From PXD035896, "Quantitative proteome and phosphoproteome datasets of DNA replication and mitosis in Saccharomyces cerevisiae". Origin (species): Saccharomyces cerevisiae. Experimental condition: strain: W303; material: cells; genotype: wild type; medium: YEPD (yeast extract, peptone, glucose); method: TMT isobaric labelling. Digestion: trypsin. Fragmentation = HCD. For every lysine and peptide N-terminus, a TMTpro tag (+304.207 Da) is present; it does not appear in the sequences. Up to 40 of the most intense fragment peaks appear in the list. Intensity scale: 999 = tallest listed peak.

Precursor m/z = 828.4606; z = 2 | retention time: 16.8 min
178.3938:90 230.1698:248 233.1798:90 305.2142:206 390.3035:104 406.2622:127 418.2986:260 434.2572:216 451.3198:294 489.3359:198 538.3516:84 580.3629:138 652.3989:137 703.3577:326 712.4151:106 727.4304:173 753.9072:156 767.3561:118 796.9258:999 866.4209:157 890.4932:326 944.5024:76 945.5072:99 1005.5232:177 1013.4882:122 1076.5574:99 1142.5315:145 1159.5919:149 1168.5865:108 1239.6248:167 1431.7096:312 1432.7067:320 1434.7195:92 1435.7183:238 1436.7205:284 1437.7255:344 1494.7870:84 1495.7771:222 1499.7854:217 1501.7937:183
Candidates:
* LAYYESSSK, 0.99
Mods: only the fixed ones | Monoisotopic mass: 1654.9063 Da | Matched intensity: 18% | Cleavages seen: 6 of 8 | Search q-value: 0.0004 | Protein match: Probable circularly permuted 1,3-beta-glucanase YJL171C (TOH1, P46992) | Residues: 110-118 | Order not fixed by the main ion series: Y4-E5
Ion assignments: 451.3198 [y_1+], 418.2986 [b_1+], 305.2142 [whole tag], 489.3359 [b_2+], 652.3989 [b_3+], 712.4151 [y_4+], 390.3035 [a_1+], 538.3516 [y_2+], 944.5024 [b_5+]
Probably co-isolated: EM[Oxidation]ADYFEK/2 at m/z 828.93, with 580.3629 [y_2+], 727.4304 [y_3+], 767.3561 [b_4+], 890.4932 [y_4+], 1005.5232 [y_5+], 1076.5574 [y_6+]